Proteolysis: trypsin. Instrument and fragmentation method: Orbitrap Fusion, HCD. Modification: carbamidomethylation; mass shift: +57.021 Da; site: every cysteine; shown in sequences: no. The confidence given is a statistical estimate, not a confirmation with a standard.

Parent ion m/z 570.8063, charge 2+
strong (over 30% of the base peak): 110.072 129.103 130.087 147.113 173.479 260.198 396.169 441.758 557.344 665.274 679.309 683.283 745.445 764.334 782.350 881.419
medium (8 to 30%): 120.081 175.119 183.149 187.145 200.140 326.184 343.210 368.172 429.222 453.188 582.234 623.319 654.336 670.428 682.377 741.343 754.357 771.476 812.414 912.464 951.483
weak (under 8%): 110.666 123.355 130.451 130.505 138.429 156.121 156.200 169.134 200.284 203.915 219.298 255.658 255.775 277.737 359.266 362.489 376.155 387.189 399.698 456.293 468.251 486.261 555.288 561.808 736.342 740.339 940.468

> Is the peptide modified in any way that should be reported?
Yes, modified as follows: cyclisation to pyroglutamate on the N-terminus.

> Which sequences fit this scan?
(-17.03)-QFHGETVVIK - 0.99

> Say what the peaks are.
{"b8": 881.419, "b7": 782.350, "y1": 147.113, "y1-18": 129.103, "b7-18": 764.334, "b6": 683.283, "y2": 260.198, "b6-18": 665.274, "y1-17": 130.087, "y8(2+)": 441.758, "y7": 745.445, "b3": 396.169, "Imm-H": 110.072, "b5": 582.234, "a7": 754.357, "Imm-F": 120.081, "a3": 368.172, "b4": 453.188, "y3": 359.266, "int. GETV": 387.189, "parent-18(2+)": 561.808}